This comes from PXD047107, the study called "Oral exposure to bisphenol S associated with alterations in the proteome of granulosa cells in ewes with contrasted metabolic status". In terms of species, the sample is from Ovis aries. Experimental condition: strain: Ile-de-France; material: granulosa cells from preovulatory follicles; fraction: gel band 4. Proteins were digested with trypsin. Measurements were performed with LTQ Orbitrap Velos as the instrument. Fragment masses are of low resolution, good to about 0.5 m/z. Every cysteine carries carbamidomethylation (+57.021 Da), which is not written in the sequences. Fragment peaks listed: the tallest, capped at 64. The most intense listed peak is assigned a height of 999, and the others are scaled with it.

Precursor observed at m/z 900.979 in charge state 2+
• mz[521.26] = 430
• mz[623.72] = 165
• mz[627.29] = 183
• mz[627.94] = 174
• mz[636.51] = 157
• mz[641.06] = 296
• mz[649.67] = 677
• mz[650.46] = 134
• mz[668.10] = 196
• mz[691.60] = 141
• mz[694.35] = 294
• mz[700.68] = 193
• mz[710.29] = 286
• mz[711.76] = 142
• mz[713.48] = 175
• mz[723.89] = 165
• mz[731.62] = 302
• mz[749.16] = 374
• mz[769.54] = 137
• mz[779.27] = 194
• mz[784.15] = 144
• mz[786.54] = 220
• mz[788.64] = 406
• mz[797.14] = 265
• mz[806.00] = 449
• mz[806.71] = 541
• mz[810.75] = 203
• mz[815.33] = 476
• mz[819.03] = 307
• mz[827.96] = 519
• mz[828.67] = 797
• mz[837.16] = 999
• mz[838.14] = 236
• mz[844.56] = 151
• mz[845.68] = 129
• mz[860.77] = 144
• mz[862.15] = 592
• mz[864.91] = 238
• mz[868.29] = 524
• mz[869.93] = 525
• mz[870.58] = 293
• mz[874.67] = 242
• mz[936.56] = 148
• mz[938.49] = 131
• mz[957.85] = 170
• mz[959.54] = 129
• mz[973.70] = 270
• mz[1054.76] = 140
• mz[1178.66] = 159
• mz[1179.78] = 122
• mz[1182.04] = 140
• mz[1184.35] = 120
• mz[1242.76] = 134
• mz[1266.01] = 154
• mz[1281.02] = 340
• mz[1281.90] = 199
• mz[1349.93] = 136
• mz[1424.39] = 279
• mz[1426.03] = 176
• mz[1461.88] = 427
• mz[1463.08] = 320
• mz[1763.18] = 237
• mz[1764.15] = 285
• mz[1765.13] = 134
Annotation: none made
Best candidate: unknown
Neutral mass: 1799.943 Da